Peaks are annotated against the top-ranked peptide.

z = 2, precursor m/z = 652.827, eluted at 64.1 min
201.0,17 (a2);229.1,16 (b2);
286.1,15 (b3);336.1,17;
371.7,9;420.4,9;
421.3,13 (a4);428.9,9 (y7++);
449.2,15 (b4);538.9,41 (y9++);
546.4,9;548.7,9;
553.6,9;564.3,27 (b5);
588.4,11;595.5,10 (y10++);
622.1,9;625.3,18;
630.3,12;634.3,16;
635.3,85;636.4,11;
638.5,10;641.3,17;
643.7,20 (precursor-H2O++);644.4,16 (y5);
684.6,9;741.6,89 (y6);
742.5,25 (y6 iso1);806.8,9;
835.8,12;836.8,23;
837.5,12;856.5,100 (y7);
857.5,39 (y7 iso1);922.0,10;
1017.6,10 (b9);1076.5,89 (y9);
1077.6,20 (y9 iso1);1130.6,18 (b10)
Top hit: DIGYDPENLIR
Probability: 0.99
Molecular formula: C57H89N15O20 | Calculated mass: 1303.6408 Da | Intensity explained: 64% | Bond coverage: 8 of 10 | Protein: Uncharacterized membrane protein (SAMN02745229_00660, A0A1M5TY89) | Measured neutral mass: 1303.639 Da | Residues whose order the peaks leave open: E7-L9

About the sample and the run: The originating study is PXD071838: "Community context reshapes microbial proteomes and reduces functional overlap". Peptides were produced with trypsin as the protease. Fragmented using CID. Fragment m/z values are accurate only to about 0.5.